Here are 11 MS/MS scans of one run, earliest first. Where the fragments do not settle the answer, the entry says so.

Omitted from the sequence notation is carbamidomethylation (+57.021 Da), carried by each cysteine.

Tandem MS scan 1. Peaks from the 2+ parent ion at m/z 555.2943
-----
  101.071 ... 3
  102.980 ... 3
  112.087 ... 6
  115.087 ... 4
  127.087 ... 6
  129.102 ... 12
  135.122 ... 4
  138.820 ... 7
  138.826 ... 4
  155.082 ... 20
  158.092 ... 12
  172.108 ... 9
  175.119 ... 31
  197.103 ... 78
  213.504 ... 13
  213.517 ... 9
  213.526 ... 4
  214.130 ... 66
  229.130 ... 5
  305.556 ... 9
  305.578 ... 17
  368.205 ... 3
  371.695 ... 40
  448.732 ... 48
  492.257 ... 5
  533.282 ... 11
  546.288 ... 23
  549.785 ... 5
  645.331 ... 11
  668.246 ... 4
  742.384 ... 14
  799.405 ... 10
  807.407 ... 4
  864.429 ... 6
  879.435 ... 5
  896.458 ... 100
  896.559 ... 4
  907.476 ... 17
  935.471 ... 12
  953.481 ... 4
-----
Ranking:
1) GRPGPP(ox)GTAGAR (prob. 70%)
Precursor neutral mass: 1108.574 Da
What each peak is:
-----
  101.071 ... 3 "?"
  102.980 ... 3 "?"
  112.087 ... 6 "imm. R-17"
  115.087 ... 4 "?"
  127.087 ... 6 "internal PG-28"
  129.102 ... 12 "?"
  135.122 ... 4 "?"
  138.820 ... 7 "?"
  138.826 ... 4 "?"
  155.082 ... 20 "internal PG"
  158.092 ... 12 "y1-17"
  172.108 ... 9 "?"
  175.119 ... 31 "y1"
  197.103 ... 78 "b2-17"
  213.504 ... 13 "?"
  213.517 ... 9 "?"
  213.526 ... 4 "?"
  214.130 ... 66 "b2"
  229.130 ... 5 "y2-17"
  305.556 ... 9 "?"
  305.578 ... 17 "?"
  368.205 ... 3 "b4"
  371.695 ... 40 "y8^2"
  448.732 ... 48 "y10^2"
  492.257 ... 5 "?"
  533.282 ... 11 "?"
  546.288 ... 23 "prec-18^2"
  549.785 ... 5 "?"
  645.331 ... 11 "y7"
  668.246 ... 4 "?"
  742.384 ... 14 "y8"
  799.405 ... 10 "y9"
  807.407 ... 4 "b9"
  864.429 ... 6 "b10"
  879.435 ... 5 "y10-17"
  896.458 ... 100 "y10"
  896.559 ... 4 "?"
  907.476 ... 17 "a11"
  935.471 ... 12 "b11"
  953.481 ... 4 "?"
-----

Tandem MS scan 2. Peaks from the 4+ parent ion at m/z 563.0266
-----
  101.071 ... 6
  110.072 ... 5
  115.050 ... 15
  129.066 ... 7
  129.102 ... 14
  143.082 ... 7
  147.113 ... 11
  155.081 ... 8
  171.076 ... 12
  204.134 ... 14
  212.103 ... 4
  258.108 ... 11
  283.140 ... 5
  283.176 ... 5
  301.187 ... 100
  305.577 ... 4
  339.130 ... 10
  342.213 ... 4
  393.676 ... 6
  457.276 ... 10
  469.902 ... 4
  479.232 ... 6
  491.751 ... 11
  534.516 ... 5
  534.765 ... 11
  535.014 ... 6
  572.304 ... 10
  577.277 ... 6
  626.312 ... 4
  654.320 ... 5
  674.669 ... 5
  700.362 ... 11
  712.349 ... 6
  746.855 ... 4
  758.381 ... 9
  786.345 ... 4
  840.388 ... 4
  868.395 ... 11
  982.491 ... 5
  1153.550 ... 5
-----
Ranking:
1) GGP(ox)GSP(ox)GPKGEKGEPGGAGADGVPGK (prob. 30%)
2) GGPGSP(ox)GP(ox)KGEKGEPGGAGADGVPGK (prob. 5%)
Precursor neutral mass: 2248.077 Da
What each peak is (top candidate):
-----
  101.071 ... 6 "internal GA-28"
  110.072 ... 5 "?"
  115.050 ... 15 "b2"
  129.066 ... 7 "internal GA"
  129.102 ... 14 "y1-18"
  143.082 ... 7 "internal GP(ox)-28"
  147.113 ... 11 "y1"
  155.081 ... 8 "internal GP"
  171.076 ... 12 "internal GP(ox)"
  204.134 ... 14 "y2"
  212.103 ... 4 "internal PGG"
  258.108 ... 11 "internal P(ox)GS"
  283.140 ... 5 "internal PGGA"
  283.176 ... 5 "y3-18"
  301.187 ... 100 "y3"
  305.577 ... 4 "?"
  339.130 ... 10 "?"
  342.213 ... 4 "?"
  393.676 ... 6 "?"
  457.276 ... 10 "y5"
  469.902 ... 4 "?"
  479.232 ... 6 "?"
  491.751 ... 11 "y12^2"
  534.516 ... 5 "y24^4"
  534.765 ... 11 "y24^4 13C"
  535.014 ... 6 "y24^4 13C2"
  572.304 ... 10 "y6"
  577.277 ... 6 "?"
  626.312 ... 4 "y7-17"
  654.320 ... 5 "?"
  674.669 ... 5 "y23^3"
  700.362 ... 11 "y8"
  712.349 ... 6 "y24^3"
  746.855 ... 4 "?"
  758.381 ... 9 "?"
  786.345 ... 4 "?"
  840.388 ... 4 "?"
  868.395 ... 11 "?"
  982.491 ... 5 "y12"
  1153.550 ... 5 "?"
-----

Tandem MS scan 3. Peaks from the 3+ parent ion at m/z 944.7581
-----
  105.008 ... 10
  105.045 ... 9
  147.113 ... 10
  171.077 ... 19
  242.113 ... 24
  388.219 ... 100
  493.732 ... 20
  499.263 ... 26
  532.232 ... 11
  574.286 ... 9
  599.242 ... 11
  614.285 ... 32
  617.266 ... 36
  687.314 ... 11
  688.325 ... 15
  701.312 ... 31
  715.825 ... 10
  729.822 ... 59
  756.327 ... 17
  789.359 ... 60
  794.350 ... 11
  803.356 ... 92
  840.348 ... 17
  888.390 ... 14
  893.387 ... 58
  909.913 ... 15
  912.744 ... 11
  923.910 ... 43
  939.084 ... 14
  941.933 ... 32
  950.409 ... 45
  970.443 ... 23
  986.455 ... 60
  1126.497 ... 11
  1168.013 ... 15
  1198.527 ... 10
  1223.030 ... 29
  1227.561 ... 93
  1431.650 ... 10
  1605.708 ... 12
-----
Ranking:
1) GGP(ox)GERGEHGP(ox)P(ox)GPAGFP(ox)GAP(ox)GQNGEP(ox)GAK (prob. 35%)
Precursor neutral mass: 2831.252 Da
What each peak is:
-----
  105.008 ... 10 "?"
  105.045 ... 9 "?"
  147.113 ... 10 "y1"
  171.077 ... 19 "internal GP(ox)"
  242.113 ... 24 "internal P(ox)GA"
  388.219 ... 100 "y4"
  493.732 ... 20 "y10^2"
  499.263 ... 26 "?"
  532.232 ... 11 "b11^2"
  574.286 ... 9 "y6"
  599.242 ... 11 "internal P(ox)GQNGE"
  614.285 ... 32 "y13^2"
  617.266 ... 36 "b13^2"
  687.314 ... 11 "?"
  688.325 ... 15 "y7"
  701.312 ... 31 "b15^2"
  715.825 ... 10 "?"
  729.822 ... 59 "b16^2"
  756.327 ... 17 "b8"
  789.359 ... 60 "?"
  794.350 ... 11 "b17-18^2"
  803.356 ... 92 "b17^2"
  840.348 ... 17 "?"
  888.390 ... 14 "b19^2"
  893.387 ... 58 "b9"
  909.913 ... 15 "?"
  912.744 ... 11 "?"
  923.910 ... 43 "b20^2"
  939.084 ... 14 "prec-17^3"
  941.933 ... 32 "y20^2"
  950.409 ... 45 "b10"
  970.443 ... 23 "y21^2"
  986.455 ... 60 "y10"
  1126.497 ... 11 "?"
  1168.013 ... 15 "?"
  1198.527 ... 10 "?"
  1223.030 ... 29 "b26^2"
  1227.561 ... 93 "y13"
  1431.650 ... 10 "y15"
  1605.708 ... 12 "b17"
-----

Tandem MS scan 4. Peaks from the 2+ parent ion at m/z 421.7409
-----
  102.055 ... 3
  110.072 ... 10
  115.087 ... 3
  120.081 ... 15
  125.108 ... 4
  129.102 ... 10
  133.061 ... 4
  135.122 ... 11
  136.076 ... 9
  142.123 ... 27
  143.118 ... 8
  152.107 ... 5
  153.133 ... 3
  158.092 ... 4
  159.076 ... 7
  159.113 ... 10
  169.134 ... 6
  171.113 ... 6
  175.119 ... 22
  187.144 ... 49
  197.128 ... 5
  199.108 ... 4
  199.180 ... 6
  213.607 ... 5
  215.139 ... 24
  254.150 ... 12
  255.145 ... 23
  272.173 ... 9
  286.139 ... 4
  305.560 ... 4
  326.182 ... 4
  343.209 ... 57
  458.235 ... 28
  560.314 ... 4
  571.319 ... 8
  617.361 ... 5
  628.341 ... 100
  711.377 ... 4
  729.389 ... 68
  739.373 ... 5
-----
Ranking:
1) ITGLDAPR (prob. 99%)
Monoisotopic mass: 841.4658 Da
Backbone bonds with an ion: 6 of 7
Precursor neutral mass: 841.467 Da
What each peak is:
-----
  102.055 ... 3 "?"
  110.072 ... 10 "?"
  115.087 ... 3 "?"
  120.081 ... 15 "?"
  125.108 ... 4 "?"
  129.102 ... 10 "?"
  133.061 ... 4 "?"
  135.122 ... 11 "?"
  136.076 ... 9 "?"
  142.123 ... 27 "?"
  143.118 ... 8 "internal GL-28"
  152.107 ... 5 "?"
  153.133 ... 3 "?"
  158.092 ... 4 "y1-17"
  159.076 ... 7 "internal TG"
  159.113 ... 10 "?"
  169.134 ... 6 "?"
  171.113 ... 6 "internal GL"
  175.119 ... 22 "y1"
  187.144 ... 49 "a2"
  197.128 ... 5 "b2-18"
  199.108 ... 4 "?"
  199.180 ... 6 "?"
  213.607 ... 5 "?"
  215.139 ... 24 "b2"
  254.150 ... 12 "b3-18"
  255.145 ... 23 "y2-17"
  272.173 ... 9 "y2"
  286.139 ... 4 "internal GLD"
  305.560 ... 4 "?"
  326.182 ... 4 "y3-17"
  343.209 ... 57 "y3"
  458.235 ... 28 "y4"
  560.314 ... 4 "?"
  571.319 ... 8 "?"
  617.361 ... 5 "?"
  628.341 ... 100 "y6"
  711.377 ... 4 "y7-18"
  729.389 ... 68 "y7"
  739.373 ... 5 "?"
-----

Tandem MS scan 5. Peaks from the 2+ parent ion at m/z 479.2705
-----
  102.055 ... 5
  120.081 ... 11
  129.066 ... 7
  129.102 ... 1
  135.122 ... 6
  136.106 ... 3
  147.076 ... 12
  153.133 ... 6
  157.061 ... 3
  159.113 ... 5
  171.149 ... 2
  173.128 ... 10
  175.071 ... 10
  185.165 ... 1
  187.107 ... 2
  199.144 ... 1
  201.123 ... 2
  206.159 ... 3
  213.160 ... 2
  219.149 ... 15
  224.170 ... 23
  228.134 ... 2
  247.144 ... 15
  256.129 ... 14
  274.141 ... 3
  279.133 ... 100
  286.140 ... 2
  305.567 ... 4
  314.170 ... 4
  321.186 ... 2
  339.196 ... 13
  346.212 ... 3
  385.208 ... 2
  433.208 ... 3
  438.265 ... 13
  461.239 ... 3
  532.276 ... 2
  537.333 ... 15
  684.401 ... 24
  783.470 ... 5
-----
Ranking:
1) SSVFVVDAK(+6) (prob. 99%)
Monoisotopic mass: 956.5274 Da
Backbone bonds with an ion: 7 of 8
Precursor neutral mass: 956.526 Da
What each peak is:
-----
  102.055 ... 5 "?"
  120.081 ... 11 "imm. F"
  129.066 ... 7 "?"
  129.102 ... 1 "?"
  135.122 ... 6 "y1-18"
  136.106 ... 3 "y1-17"
  147.076 ... 12 "a2"
  153.133 ... 6 "y1"
  157.061 ... 3 "b2-18"
  159.113 ... 5 "internal SV-28"
  171.149 ... 2 "internal VV-28"
  173.128 ... 10 "?"
  175.071 ... 10 "b2"
  185.165 ... 1 "?"
  187.107 ... 2 "internal SV"
  199.144 ... 1 "internal VV"
  201.123 ... 2 "?"
  206.159 ... 3 "y2-18"
  213.160 ... 2 "?"
  219.149 ... 15 "internal VF-28"
  224.170 ... 23 "y2"
  228.134 ... 2 "?"
  247.144 ... 15 "internal VF"
  256.129 ... 14 "b3-18"
  274.141 ... 3 "b3"
  279.133 ... 100 "?"
  286.140 ... 2 "internal VDA"
  305.567 ... 4 "?"
  314.170 ... 4 "internal VVD"
  321.186 ... 2 "y3-18"
  339.196 ... 13 "y3"
  346.212 ... 3 "internal VFV"
  385.208 ... 2 "internal VVDA"
  433.208 ... 3 "?"
  438.265 ... 13 "y4"
  461.239 ... 3 "internal FVVD"
  532.276 ... 2 "?"
  537.333 ... 15 "y5"
  684.401 ... 24 "y6"
  783.470 ... 5 "y7"
-----

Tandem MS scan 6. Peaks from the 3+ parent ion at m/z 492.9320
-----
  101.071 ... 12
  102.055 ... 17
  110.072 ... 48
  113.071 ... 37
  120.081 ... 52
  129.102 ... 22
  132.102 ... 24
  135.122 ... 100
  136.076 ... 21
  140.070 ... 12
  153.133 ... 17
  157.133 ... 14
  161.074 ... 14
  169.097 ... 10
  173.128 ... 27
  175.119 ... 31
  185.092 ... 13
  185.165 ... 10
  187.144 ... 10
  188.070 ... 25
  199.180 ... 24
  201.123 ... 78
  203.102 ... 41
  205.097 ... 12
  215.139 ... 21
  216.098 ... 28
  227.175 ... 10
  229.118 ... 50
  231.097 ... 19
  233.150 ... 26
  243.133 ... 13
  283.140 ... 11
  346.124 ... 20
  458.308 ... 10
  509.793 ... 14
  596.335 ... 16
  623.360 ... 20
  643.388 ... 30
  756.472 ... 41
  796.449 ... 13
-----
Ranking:
1) TEDLPANLGYHLK(+6) (prob. 70%)
Precursor neutral mass: 1475.774 Da
What each peak is:
-----
  101.071 ... 12 "?"
  102.055 ... 17 "imm. E"
  110.072 ... 48 "imm. H"
  113.071 ... 37 "?"
  120.081 ... 52 "?"
  129.102 ... 22 "?"
  132.102 ... 24 "?"
  135.122 ... 100 "y1-18"
  136.076 ... 21 "imm. Y"
  140.070 ... 12 "?"
  153.133 ... 17 "y1"
  157.133 ... 14 "?"
  161.074 ... 14 "?"
  169.097 ... 10 "?"
  173.128 ... 27 "?"
  175.119 ... 31 "?"
  185.092 ... 13 "?"
  185.165 ... 10 "?"
  187.144 ... 10 "?"
  188.070 ... 25 "?"
  199.180 ... 24 "?"
  201.123 ... 78 "?"
  203.102 ... 41 "a2"
  205.097 ... 12 "?"
  215.139 ... 21 "?"
  216.098 ... 28 "?"
  227.175 ... 10 "?"
  229.118 ... 50 "?"
  231.097 ... 19 "b2"
  233.150 ... 26 "?"
  243.133 ... 13 "?"
  283.140 ... 11 "?"
  346.124 ... 20 "b3"
  458.308 ... 10 "?"
  509.793 ... 14 "y9^2"
  596.335 ... 16 "?"
  623.360 ... 20 "y5"
  643.388 ... 30 "?"
  756.472 ... 41 "?"
  796.449 ... 13 "?"
-----

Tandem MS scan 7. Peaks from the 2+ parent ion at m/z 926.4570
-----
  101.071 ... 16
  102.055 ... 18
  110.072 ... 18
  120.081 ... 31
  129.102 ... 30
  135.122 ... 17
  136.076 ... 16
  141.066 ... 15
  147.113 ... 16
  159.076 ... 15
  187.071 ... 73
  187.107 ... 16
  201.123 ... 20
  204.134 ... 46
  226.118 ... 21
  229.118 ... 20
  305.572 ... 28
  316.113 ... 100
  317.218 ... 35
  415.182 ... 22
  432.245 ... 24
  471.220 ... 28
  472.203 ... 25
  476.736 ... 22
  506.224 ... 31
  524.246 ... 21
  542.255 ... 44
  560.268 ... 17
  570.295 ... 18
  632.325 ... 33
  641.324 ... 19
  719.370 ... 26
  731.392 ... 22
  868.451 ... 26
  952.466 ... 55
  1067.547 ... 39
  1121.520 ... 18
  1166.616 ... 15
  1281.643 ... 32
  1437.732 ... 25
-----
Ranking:
1) ADEVGVDVAQHVAEDLGK (prob. 99%)
Monoisotopic mass: 1850.9010 Da
Backbone bonds with an ion: 14 of 17
Precursor neutral mass: 1850.899 Da
What each peak is:
-----
  101.071 ... 16 "imm. Q"
  102.055 ... 18 "imm. E"
  110.072 ... 18 "imm. H"
  120.081 ... 31 "?"
  129.102 ... 30 "y1-18"
  135.122 ... 17 "?"
  136.076 ... 16 "?"
  141.066 ... 15 "?"
  147.113 ... 16 "y1"
  159.076 ... 15 "a2"
  187.071 ... 73 "b2"
  187.107 ... 16 "y2-17"
  201.123 ... 20 "internal EV-28"
  204.134 ... 46 "y2"
  226.118 ... 21 "?"
  229.118 ... 20 "internal EV"
  305.572 ... 28 "?"
  316.113 ... 100 "b3"
  317.218 ... 35 "y3"
  415.182 ... 22 "b4"
  432.245 ... 24 "y4"
  471.220 ... 28 "?"
  472.203 ... 25 "b5"
  476.736 ... 22 "?"
  506.224 ... 31 "?"
  524.246 ... 21 "?"
  542.255 ... 44 "?"
  560.268 ... 17 "?"
  570.295 ... 18 "?"
  632.325 ... 33 "y6"
  641.324 ... 19 "y12^2"
  719.370 ... 26 "y14^2"
  731.392 ... 22 "y7"
  868.451 ... 26 "y8"
  952.466 ... 55 "?"
  1067.547 ... 39 "y10"
  1121.520 ... 18 "b11"
  1166.616 ... 15 "y11"
  1281.643 ... 32 "y12"
  1437.732 ... 25 "y14"
-----

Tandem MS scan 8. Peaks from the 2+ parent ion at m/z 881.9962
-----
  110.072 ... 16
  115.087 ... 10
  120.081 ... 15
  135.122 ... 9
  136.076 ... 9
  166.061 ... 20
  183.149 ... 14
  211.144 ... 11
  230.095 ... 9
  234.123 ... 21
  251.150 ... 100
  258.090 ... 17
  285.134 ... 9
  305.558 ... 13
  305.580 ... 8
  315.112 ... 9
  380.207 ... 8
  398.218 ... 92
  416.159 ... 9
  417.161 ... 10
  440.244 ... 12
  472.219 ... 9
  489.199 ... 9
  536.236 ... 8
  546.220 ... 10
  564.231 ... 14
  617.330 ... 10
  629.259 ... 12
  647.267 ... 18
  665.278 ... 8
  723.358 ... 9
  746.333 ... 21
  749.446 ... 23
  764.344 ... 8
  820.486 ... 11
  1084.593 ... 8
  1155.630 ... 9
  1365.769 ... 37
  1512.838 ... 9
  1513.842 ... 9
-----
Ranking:
1) IHFPLATYAPVISAEK(+6) (prob. 90%)
Monoisotopic mass: 1761.9761 Da
Backbone bonds with an ion: 7 of 15
Precursor neutral mass: 1761.978 Da
What each peak is:
-----
  110.072 ... 16 "imm. H"
  115.087 ... 10 "?"
  120.081 ... 15 "imm. F"
  135.122 ... 9 "y1-18"
  136.076 ... 9 "imm. Y"
  166.061 ... 20 "?"
  183.149 ... 14 "internal PL-28"
  211.144 ... 11 "internal PL"
  230.095 ... 9 "?"
  234.123 ... 21 "?"
  251.150 ... 100 "b2"
  258.090 ... 17 "?"
  285.134 ... 9 "internal HF"
  305.558 ... 13 "?"
  305.580 ... 8 "?"
  315.112 ... 9 "?"
  380.207 ... 8 "b3-18"
  398.218 ... 92 "b3"
  416.159 ... 9 "?"
  417.161 ... 10 "?"
  440.244 ... 12 "y4"
  472.219 ... 9 "?"
  489.199 ... 9 "?"
  536.236 ... 8 "?"
  546.220 ... 10 "?"
  564.231 ... 14 "?"
  617.330 ... 10 "internal PLATYA"
  629.259 ... 12 "?"
  647.267 ... 18 "?"
  665.278 ... 8 "?"
  723.358 ... 9 "?"
  746.333 ... 21 "?"
  749.446 ... 23 "y7"
  764.344 ... 8 "?"
  820.486 ... 11 "y8"
  1084.593 ... 8 "y10"
  1155.630 ... 9 "y11"
  1365.769 ... 37 "y13"
  1512.838 ... 9 "y14"
  1513.842 ... 9 "y14 13C"
-----

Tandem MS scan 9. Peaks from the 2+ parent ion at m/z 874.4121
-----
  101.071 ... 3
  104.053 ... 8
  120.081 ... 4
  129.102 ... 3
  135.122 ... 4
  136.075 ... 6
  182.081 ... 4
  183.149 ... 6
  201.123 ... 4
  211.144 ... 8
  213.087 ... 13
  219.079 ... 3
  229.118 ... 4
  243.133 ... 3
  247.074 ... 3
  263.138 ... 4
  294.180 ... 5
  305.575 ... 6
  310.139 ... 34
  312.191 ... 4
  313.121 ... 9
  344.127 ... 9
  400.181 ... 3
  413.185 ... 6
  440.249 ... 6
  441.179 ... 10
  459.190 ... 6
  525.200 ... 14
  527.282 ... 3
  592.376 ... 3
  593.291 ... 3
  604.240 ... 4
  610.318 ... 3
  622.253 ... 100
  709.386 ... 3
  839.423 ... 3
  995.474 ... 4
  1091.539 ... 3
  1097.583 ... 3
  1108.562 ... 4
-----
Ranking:
1) LDGNPLTQSSLPPDMY (prob. 99%)
Monoisotopic mass: 1746.8135 Da
Backbone bonds with an ion: 8 of 15
Precursor neutral mass: 1746.810 Da
What each peak is:
-----
  101.071 ... 3 "imm. Q"
  104.053 ... 8 "imm. M"
  120.081 ... 4 "?"
  129.102 ... 3 "?"
  135.122 ... 4 "?"
  136.075 ... 6 "imm. Y"
  182.081 ... 4 "y1"
  183.149 ... 6 "internal PL-28"
  201.123 ... 4 "a2"
  211.144 ... 8 "internal PL"
  213.087 ... 13 "internal PD"
  219.079 ... 3 "internal DM-28"
  229.118 ... 4 "b2"
  243.133 ... 3 "?"
  247.074 ... 3 "internal DM"
  263.138 ... 4 "?"
  294.180 ... 5 "internal PLT-18"
  305.575 ... 6 "?"
  310.139 ... 34 "internal PPD"
  312.191 ... 4 "internal PLT"
  313.121 ... 9 "y2"
  344.127 ... 9 "internal PDM"
  400.181 ... 3 "b4"
  413.185 ... 6 "?"
  440.249 ... 6 "internal PLTQ"
  441.179 ... 10 "internal PPDM"
  459.190 ... 6 "?"
  525.200 ... 14 "y4"
  527.282 ... 3 "internal PLTQS"
  592.376 ... 3 "?"
  593.291 ... 3 "b6-17"
  604.240 ... 4 "y5-18"
  610.318 ... 3 "b6"
  622.253 ... 100 "y5"
  709.386 ... 3 "?"
  839.423 ... 3 "b8"
  995.474 ... 4 "b10-18"
  1091.539 ... 3 "?"
  1097.583 ... 3 "?"
  1108.562 ... 4 "b11-18"
-----

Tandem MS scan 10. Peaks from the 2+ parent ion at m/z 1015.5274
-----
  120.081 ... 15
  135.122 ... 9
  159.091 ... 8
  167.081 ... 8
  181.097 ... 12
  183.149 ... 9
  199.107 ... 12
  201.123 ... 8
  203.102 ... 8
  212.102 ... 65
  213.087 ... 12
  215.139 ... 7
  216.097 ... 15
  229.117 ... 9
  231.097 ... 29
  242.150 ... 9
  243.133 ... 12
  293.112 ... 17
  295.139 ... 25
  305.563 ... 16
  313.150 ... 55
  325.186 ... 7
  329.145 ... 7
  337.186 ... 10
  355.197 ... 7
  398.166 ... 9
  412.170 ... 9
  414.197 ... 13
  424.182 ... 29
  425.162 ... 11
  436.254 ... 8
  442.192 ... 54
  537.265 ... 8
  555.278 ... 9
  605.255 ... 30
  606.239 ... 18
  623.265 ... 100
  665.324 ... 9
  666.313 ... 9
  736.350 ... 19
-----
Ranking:
1) VGPTVNDVQLTGLLPNTEY (prob. 60%)
Precursor neutral mass: 2029.040 Da
What each peak is:
-----
  120.081 ... 15 "?"
  135.122 ... 9 "?"
  159.091 ... 8 "?"
  167.081 ... 8 "?"
  181.097 ... 12 "?"
  183.149 ... 9 "?"
  199.107 ... 12 "?"
  201.123 ... 8 "?"
  203.102 ... 8 "?"
  212.102 ... 65 "?"
  213.087 ... 12 "?"
  215.139 ... 7 "?"
  216.097 ... 15 "?"
  229.117 ... 9 "?"
  231.097 ... 29 "?"
  242.150 ... 9 "?"
  243.133 ... 12 "?"
  293.112 ... 17 "y2-18"
  295.139 ... 25 "internal PNT-18"
  305.563 ... 16 "?"
  313.150 ... 55 "internal PNT"
  325.186 ... 7 "internal LPN"
  329.145 ... 7 "internal VND"
  337.186 ... 10 "b4-18"
  355.197 ... 7 "b4"
  398.166 ... 9 "?"
  412.170 ... 9 "y3"
  414.197 ... 13 "?"
  424.182 ... 29 "?"
  425.162 ... 11 "?"
  436.254 ... 8 "b5-18"
  442.192 ... 54 "internal PNTE"
  537.265 ... 8 "?"
  555.278 ... 9 "?"
  605.255 ... 30 "y5-18"
  606.239 ... 18 "y5-17"
  623.265 ... 100 "y5"
  665.324 ... 9 "b7-18"
  666.313 ... 9 "b7-17"
  736.350 ... 19 "y6"
-----

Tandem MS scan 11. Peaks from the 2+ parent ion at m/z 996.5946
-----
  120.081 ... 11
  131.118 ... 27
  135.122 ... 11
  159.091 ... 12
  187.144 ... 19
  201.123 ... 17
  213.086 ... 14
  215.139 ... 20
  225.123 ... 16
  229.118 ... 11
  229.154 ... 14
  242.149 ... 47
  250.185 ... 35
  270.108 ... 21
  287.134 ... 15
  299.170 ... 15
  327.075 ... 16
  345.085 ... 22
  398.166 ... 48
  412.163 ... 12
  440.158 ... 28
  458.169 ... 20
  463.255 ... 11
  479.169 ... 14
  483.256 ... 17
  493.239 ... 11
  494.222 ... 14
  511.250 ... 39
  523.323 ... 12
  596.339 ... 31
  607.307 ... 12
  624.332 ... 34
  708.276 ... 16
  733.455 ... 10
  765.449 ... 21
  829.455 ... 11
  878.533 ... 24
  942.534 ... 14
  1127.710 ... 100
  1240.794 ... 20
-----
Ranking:
1) LQPDGQLLPIAIQLELPK(+6) (prob. 75%)
2) LQPDGLQLPIAIQLELPK(+6) (prob. 15%)
Precursor neutral mass: 1991.175 Da
What each peak is (top candidate):
-----
  120.081 ... 11 "?"
  131.118 ... 27 "?"
  135.122 ... 11 "y1-18"
  159.091 ... 12 "?"
  187.144 ... 19 "?"
  201.123 ... 17 "?"
  213.086 ... 14 "?"
  215.139 ... 20 "?"
  225.123 ... 16 "b2-17"
  229.118 ... 11 "?"
  229.154 ... 14 "?"
  242.149 ... 47 "b2"
  250.185 ... 35 "y2"
  270.108 ... 21 "internal PDG"
  287.134 ... 15 "?"
  299.170 ... 15 "internal GQL"
  327.075 ... 16 "?"
  345.085 ... 22 "?"
  398.166 ... 48 "internal QPDG"
  412.163 ... 12 "?"
  440.158 ... 28 "?"
  458.169 ... 20 "?"
  463.255 ... 11 "?"
  479.169 ... 14 "?"
  483.256 ... 17 "a5"
  493.239 ... 11 "b5-18"
  494.222 ... 14 "b5-17"
  511.250 ... 39 "b5"
  523.323 ... 12 "internal PIAIQ"
  596.339 ... 31 "?"
  607.307 ... 12 "?"
  624.332 ... 34 "internal PDGQLL"
  708.276 ... 16 "?"
  733.455 ... 10 "y6"
  765.449 ... 21 "?"
  829.455 ... 11 "?"
  878.533 ... 24 "?"
  942.534 ... 14 "?"
  1127.710 ... 100 "y10"
  1240.794 ... 20 "y11"
-----

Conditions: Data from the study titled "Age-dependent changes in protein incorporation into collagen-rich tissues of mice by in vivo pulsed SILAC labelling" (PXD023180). Source organism: Mus musculus. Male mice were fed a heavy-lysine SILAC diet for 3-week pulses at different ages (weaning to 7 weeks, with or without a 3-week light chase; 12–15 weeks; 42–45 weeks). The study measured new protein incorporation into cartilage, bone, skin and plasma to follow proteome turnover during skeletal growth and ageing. The sample: treatment: pulsed SILAC heavy lysine diet. Proteolysis was carried out with trypsin. These are HCD spectra.